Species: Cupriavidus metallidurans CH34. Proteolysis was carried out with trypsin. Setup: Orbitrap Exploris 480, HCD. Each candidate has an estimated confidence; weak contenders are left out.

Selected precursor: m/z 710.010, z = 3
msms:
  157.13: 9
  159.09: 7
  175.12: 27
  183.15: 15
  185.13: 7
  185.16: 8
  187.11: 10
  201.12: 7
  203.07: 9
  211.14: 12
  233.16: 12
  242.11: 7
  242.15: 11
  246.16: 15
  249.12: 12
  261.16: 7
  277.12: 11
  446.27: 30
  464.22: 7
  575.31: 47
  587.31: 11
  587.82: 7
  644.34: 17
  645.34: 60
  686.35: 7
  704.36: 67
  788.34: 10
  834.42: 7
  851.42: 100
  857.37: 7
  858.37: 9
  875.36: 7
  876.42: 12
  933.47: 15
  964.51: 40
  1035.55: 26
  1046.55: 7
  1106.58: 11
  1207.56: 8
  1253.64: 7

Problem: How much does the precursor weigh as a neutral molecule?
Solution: By the relation M = (m/z − 1.00728) × 3, M is 2127.008 Da.

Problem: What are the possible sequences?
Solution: SDLQTNESFAALFEESIAR (confidence 99%)

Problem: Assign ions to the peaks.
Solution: y1 at 175.12, y2 at 246.16, y4 at 446.27, y5 at 575.31, y6 at 704.36, y7 at 851.42, y8 at 964.51, y9 at 1035.55, y10 at 1106.58, y11 at 1253.64, b2 at 203.07, b7 at 788.34, b8 at 875.36, y6-H2O at 686.35, b8-H2O at 857.37, AL-CO internal at 157.13, AL internal at 185.13, SI internal at 201.12, LF-CO internal at 233.16, LQ internal at 242.15, FE-CO internal at 249.12, LF internal at 261.16, FE internal at 277.12

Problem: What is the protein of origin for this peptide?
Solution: 30S ribosomal protein S1 (rpsA, Q1LQG8), residues 2 to 20.

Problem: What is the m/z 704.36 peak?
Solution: m/z 704.36 is identified as y6, representing the last 6 residues (EESIAR), charge 1+.

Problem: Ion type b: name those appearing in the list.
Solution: b2, b7 and b8.